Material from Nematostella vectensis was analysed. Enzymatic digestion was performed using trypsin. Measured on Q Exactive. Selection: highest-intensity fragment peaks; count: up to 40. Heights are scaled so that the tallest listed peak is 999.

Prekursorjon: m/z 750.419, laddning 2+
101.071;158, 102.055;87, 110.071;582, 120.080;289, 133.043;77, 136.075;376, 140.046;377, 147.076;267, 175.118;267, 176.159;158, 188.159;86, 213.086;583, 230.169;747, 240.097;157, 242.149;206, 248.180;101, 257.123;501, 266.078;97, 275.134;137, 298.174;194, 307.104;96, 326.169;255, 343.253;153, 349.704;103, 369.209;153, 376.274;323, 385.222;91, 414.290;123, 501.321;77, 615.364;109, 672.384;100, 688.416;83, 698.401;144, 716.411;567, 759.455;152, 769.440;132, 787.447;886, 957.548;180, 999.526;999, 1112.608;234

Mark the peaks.
101.07 [Imm-Q]; 147.08 [y1]; 230.17 [intact tag]; 257.12 [y2-18]; 275.13 [y2]; 326.17 [int. PDI]; 343.25 [b1]; 414.29 [b2]; 501.32 [b3]; 615.36 [b5]; 688.42 [a6]; 698.40 [b6-18]; 716.41 [b6]; 759.46 [a7]; 769.44 [b7-18]; 787.45 [b7]; 999.53 [b9]; 1112.61 [b10]

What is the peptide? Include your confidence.
[TMT6plex]-LASGGTAPDILQQ (firm)